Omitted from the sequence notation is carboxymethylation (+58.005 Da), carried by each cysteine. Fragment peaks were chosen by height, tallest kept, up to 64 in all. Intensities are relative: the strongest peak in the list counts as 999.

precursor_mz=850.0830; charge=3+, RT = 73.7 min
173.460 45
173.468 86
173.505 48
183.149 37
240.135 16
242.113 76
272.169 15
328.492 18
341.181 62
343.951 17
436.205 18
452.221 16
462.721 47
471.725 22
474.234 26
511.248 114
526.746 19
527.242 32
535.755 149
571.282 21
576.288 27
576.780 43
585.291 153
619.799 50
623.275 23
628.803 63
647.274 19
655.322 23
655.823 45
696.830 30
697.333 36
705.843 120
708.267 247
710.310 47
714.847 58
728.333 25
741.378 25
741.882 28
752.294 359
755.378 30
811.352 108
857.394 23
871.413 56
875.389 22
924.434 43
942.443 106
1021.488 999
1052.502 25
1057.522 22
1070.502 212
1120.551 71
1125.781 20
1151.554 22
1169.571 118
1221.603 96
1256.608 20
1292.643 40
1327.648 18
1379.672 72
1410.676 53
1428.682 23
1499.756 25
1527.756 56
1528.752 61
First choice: ETSRPNWAQVSATVPITSCSVEK
Probability: 99%
Chemical formula: C108H174N30O39S
Observed mass: 2547.227 Da
Peak assignments: b7^2 = 436.205, y8^2 = 462.721, b8^2 = 471.725, b4 = 474.234, y9^2 = 511.248, b9-18^2 = 526.746, b9-17^2 = 527.242, b9^2 = 535.755, b5 = 571.282, b10-18^2 = 576.288, b10-17^2 = 576.780, b10^2 = 585.291, b11-18^2 = 619.799, y5 = 623.275, b11^2 = 628.803, PITSCS internal = 647.274, b12-18^2 = 655.322, b13-18^2 = 705.843, y6 = 710.310, b13^2 = 714.847, b14-18^2 = 755.378, y7 = 811.352, b7 = 871.413, y8 = 924.434, b8 = 942.443, y9 = 1021.488, b9-18 = 1052.502, b9 = 1070.502, y10 = 1120.551, b10-18 = 1151.554, b10 = 1169.571, y11 = 1221.603, b11 = 1256.608, y12 = 1292.643, b12 = 1327.648, y13 = 1379.672, b13-18 = 1410.676, b13 = 1428.682, a14 = 1499.756, b14 = 1527.756, b14 13C = 1528.752

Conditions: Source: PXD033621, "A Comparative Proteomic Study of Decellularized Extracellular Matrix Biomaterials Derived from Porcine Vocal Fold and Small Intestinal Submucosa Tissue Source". The biological material was derived from Sus scrofa. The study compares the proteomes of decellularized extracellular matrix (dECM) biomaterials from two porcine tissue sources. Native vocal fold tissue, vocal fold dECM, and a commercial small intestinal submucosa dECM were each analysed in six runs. Experimental condition: material: vocal fold; treatment: decellularized. The protein sample was treated with trypsin for digestion. Acquisition instrument: Orbitrap Fusion.